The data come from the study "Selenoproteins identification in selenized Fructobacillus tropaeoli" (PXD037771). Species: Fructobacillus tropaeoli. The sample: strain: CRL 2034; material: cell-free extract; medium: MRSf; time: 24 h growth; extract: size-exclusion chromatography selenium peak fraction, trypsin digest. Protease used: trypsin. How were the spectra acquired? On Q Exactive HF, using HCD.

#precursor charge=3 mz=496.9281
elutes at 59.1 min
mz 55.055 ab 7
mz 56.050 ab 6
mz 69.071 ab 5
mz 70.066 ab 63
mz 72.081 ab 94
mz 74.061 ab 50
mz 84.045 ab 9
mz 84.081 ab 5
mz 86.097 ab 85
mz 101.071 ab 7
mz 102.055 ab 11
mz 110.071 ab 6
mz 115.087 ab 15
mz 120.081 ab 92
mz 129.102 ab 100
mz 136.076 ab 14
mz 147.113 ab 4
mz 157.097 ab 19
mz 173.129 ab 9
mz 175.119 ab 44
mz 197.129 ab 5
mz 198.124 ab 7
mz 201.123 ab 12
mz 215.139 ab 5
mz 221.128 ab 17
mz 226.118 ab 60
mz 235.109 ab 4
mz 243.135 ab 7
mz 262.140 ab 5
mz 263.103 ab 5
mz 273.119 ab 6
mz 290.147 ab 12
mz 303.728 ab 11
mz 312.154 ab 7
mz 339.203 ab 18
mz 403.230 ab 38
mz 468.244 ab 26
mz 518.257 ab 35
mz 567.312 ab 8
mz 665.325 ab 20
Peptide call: GVPQIEVTFDIDR - almost certain
Modified residues: none
Monoisotopic mass: 1487.7620 Da
Share of listed intensity explained: 89%
Bonds covered: 6 of 12
Protein's organism: Fructobacillus tropaeoli
Precursor neutral mass: 1487.762 Da
Order not fixed by the main ion series: G1-V2, P3-T8
Interpreted peaks: y1 at 175.119, y2 at 290.147, y3 at 403.230, y4 at 518.257, y5 at 665.325, b2 at 157.097, y2-NH3 at 273.119, a2 at 129.102, int VT-CO at 173.129, int VP at 197.129, int PQ-CO at 198.124, int VT at 201.123, int IE-CO at 215.139, int PQ at 226.118, int FD-CO at 235.109, int IE at 243.135, int FD at 263.103, int PQI at 339.203, int PQIE at 468.244, int PQIEV at 567.312, imm(P) at 70.066, imm(V) at 72.081, imm(T) at 74.061, imm(E-H2O) at 84.045, imm(L/I) at 86.097, imm(Q) at 101.071, imm(E) at 102.055, imm(F) at 120.081